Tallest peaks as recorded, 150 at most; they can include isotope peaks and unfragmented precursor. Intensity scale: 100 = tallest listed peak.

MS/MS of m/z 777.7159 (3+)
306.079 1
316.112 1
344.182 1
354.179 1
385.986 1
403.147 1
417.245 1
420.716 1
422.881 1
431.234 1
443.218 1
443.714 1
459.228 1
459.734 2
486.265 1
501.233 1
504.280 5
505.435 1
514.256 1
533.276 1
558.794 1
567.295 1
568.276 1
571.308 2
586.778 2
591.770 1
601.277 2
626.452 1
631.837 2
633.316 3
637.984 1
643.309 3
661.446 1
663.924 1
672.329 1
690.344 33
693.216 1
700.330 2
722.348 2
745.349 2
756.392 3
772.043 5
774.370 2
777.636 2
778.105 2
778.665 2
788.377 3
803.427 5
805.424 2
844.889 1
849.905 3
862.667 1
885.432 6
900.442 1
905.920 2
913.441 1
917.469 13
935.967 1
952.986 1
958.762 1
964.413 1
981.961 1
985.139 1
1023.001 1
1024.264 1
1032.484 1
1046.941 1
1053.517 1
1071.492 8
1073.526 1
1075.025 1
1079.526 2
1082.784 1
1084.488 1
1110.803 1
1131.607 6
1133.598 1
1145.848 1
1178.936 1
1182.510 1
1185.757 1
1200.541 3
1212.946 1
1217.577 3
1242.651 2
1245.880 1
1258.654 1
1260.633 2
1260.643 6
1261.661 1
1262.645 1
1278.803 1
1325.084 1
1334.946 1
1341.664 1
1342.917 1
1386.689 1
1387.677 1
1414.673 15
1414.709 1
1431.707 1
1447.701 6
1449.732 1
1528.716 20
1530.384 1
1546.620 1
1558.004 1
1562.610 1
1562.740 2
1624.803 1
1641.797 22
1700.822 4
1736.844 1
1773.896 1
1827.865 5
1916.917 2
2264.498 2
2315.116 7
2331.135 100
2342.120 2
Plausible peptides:
1. RLDEELEDAEK(hib)NLGESEIR (confidence 0.90)
Mods: hydroxyisobutyrylation on K11
Chemical formula: C96H159N27O40
Share of listed intensity explained: 73%
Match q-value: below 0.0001
From protein: 26S proteasome non-ATPase regulatory subunit 6 (Psmd6, Q99JI4)
Position in protein: 83-101
Species: Mus musculus
Order taken from the database: R1-E4, D8-A9, E17-R19
Assigned peaks: 417.245 (y3); 504.280 (y4); 633.316 (y5); 690.344 (y6); 803.427 (y7); 917.469 (y8); 1131.607 (y9); 1260.643 (y10); 788.377 (y13(2+)); 514.256 (b4); 643.309 (b5); 756.392 (b6); 885.432 (b7); 443.218 (b7(2+)); 1071.492 (b9); 1200.541 (b10); 1414.673 (b11); 1528.716 (b12); 1641.797 (b13); 849.905 (b14(2+)); 1827.865 (b15); 486.265 (y4-H2O); 672.329 (y6-H2O); 900.442 (y8-NH3); 1242.651 (y10-H2O); 591.770 (b10-H2O(2+)); 905.920 (b15-NH3(2+)); 772.043 (parent-NH3(3+)); 2331.135 (parent); 316.112 (EDA internal); 344.182 (EK(hib) internal); 403.147 (GESE internal); 571.308 (EK(hib)NL internal)

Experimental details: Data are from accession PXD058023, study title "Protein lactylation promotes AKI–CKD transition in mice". Sample source (organism): Mus musculus. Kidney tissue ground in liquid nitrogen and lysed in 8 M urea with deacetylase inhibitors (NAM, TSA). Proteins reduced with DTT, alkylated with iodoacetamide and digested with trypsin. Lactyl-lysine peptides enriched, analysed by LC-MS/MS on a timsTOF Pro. Sample details: material: kidney. The proteins underwent trypsin digestion. The measurements were made on timsTOF Pro. Processing: isotope clusters collapsed and converted to charge 1; other peaks left as measured.